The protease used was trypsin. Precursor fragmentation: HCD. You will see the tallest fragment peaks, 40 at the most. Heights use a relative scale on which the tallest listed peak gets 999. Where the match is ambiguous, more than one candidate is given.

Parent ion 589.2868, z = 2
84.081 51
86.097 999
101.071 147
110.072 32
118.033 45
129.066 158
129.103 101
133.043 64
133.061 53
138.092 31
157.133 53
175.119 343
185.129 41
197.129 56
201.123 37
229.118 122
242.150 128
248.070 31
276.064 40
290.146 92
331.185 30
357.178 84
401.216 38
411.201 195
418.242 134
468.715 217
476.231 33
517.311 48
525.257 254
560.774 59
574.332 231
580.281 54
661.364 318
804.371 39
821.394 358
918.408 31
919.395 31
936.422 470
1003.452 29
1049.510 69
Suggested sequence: GALDC[Carbamidomethyl]SGVKDR (prob. 99%)
Modifications: carbamidomethylation on C5 | Monoisotopic mass: 1176.5557 Da | Share of listed intensity explained: 93%
Peak labels: immonium K-NH3 at 84.081, immonium L/I at 86.097, a2 at 101.071, b2 at 129.066, immonium C(cam) at 133.043, internal-AL-CO at 157.133, y1 at 175.119, internal-AL at 185.129, internal-LD-CO at 201.123, internal-LD at 229.118, b3 at 242.150, internal-C[Carbamidomethyl]S at 248.070, internal-DC[Carbamidomethyl] at 276.064, y2 at 290.146, y6 2+ at 331.185, b4 at 357.178, y3-NH3 at 401.216, y7 2+ at 411.201, y3 at 418.242, y8 2+ at 468.715, y4 at 517.311, y9 2+ at 525.257, y10 2+ at 560.774, y5 at 574.332, precursor-H2O 2+ at 580.281, y6 at 661.364, y7-NH3 at 804.371, y7 at 821.394, y8-H2O at 918.408, y8-NH3 at 919.395, y8 at 936.422, b10 at 1003.452, y9 at 1049.510